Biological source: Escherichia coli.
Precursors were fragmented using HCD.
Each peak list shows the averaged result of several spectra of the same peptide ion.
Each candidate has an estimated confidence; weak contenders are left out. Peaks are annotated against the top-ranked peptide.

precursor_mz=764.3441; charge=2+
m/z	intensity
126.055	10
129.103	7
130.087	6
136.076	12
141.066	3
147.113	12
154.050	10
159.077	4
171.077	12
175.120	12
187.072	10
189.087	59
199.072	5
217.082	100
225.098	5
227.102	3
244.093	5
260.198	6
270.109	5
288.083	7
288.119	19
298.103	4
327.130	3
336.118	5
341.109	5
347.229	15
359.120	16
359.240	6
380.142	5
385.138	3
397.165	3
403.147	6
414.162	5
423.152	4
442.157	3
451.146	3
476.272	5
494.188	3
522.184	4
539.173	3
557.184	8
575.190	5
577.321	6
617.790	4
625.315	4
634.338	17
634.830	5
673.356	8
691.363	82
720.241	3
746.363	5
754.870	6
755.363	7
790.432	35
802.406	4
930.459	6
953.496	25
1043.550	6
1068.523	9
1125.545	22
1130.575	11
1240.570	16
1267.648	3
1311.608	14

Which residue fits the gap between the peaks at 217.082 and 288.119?
The residue mass of alanine (A) is 71.037, which matches the gap of 71.037.

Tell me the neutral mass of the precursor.
Neutral mass: 1526.674 Da; formula: (m/z − 1.00728) × 2.

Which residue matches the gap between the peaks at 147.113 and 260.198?
Spacing 113.085 -> leucine or isoleucine (L/I), residue mass 113.084.

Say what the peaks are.
y(1) +K 147.113, y(2) +I 260.198, y(3) +S 347.229, y(4) +E 476.272, y(5) +T 577.321, y(6) +G 634.338, y(7) +G 691.363, y(8) +V 790.432, y(9) +Y 953.496, y(10) +D 1068.523, y(11) +G 1125.545, y(12) +D 1240.570, y(13) +A 1311.608, b(2) +SE 217.082, b(3) +A 288.119, b(4) +D 403.147, b(6) +GD 575.190, y(1)-H2O 129.103, y(1)-NH3 130.087, y(7)-H2O 673.356, b(2)-H2O 199.072, b(3)-H2O 270.109, b(4)-H2O 385.138, b(5)-H2O 442.157, b(6)-H2O 557.184, a(2) 189.087, internal GT-H2O 141.066, internal GT 159.077, internal AD 187.072, internal ADG 244.093, internal DGD 288.083, internal GDY 336.118, internal ADGD 359.120, internal DGDY 451.146, immonium Y 136.076

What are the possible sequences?
1. SEADGDYVGGTESIK (prob. 99%)

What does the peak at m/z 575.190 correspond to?
m/z 575.190 is assigned as b(6), that is, the first 6 residues (SEADGD), charge 1+.

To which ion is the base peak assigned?
What appears at m/z 217.082 is b(2), namely the first 2 residues (SE), charge 1+.

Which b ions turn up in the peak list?
b2, b3, b4 and b6.